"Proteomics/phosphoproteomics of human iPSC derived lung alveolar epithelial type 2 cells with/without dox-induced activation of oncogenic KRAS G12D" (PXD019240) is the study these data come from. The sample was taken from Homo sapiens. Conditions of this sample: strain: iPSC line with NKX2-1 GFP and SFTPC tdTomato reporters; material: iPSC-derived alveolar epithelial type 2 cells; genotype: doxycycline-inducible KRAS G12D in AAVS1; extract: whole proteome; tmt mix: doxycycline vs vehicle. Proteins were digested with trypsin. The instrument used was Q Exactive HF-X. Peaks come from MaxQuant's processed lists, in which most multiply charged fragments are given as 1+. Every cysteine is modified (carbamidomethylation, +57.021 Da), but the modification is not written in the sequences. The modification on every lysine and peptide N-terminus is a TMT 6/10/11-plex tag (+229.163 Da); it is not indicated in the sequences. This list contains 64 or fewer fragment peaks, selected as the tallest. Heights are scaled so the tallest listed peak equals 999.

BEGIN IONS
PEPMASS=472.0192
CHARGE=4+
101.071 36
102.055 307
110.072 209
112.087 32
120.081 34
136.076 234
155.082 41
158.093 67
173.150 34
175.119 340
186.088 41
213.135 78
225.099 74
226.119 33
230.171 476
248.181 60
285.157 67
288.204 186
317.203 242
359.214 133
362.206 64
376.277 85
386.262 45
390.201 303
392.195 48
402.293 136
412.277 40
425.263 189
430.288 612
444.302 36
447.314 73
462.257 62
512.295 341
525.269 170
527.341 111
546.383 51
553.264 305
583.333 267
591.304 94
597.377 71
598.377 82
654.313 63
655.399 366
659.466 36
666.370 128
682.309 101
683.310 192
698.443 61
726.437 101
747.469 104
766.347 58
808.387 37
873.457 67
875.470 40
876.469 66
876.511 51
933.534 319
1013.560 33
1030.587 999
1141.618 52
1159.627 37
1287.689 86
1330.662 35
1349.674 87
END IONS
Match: SIPAGAEPGEKGSAR (99%)
Modifications: only the fixed ones
Molecular formula: C75[13C]8H139N21[15N]2O26
Precursor mass error: +0.3 ppm
Protein: Jupiter microtubule associated homolog 2 (JPT2, Q9H910)
Observed mass: 1884.048 Da
Stretches of unproven order: K11-A14
Identified fragments: 175.119 [y1] | 747.469 [y5] | 876.511 [y6] | 933.534 [y7] | 1030.587 [y8] | 1159.627 [y9] | 1287.689 [y11] | 317.203 [b1] | 430.288 [b2] | 527.341 [b3] | 598.377 [b4] | 655.399 [b5] | 726.437 [b6] | 158.093 [y1-NH3] | 1013.560 [y8-NH3] | 1141.618 [y9-H2O] | 412.277 [b2-H2O] | 402.293 [a2] | 698.443 [a6] | 155.082 [internal-PG] | 226.119 [internal-PAG] | 102.055 [imm(E)] | 112.087 [imm(R-NH3)] | 230.171 [cleaved tag]